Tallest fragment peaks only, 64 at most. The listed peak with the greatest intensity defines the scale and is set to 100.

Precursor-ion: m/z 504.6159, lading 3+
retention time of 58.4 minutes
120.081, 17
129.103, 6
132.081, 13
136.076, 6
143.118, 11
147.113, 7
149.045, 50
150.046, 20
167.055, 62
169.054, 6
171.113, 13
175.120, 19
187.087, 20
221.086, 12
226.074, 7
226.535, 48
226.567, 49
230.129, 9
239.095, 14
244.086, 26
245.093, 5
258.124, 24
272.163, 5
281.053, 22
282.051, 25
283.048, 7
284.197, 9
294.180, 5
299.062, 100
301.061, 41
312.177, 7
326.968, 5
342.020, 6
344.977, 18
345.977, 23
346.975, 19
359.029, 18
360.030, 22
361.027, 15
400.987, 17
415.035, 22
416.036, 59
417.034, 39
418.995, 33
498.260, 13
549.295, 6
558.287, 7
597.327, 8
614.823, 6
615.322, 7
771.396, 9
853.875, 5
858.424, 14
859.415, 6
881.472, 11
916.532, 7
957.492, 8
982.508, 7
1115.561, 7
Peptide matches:
1. LGLLGTVSHQFSPR [more likely than not]
2. IGLLGTVSHQFSPR [less likely]
The sequence fits with Ile and with Leu.
Neutral mass: 1510.826 Da
Matched peaks (top candidate):
- y1, 175.12
- imm F, 120.08
- y7, 858.42
- b2, 171.11
- a2, 143.12
- y6, 771.40
- b3, 284.20
- y8, 957.49
- y10²⁺, 558.29
- y10, 1115.56
- y11²⁺ M+1, 615.32
- y11²⁺, 614.82

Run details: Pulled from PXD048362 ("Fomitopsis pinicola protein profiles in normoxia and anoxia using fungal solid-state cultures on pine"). Species of origin: Fomitopsis pinicola. The enzyme used for digestion was trypsin. The measurements were made on Orbitrap Exploris 480.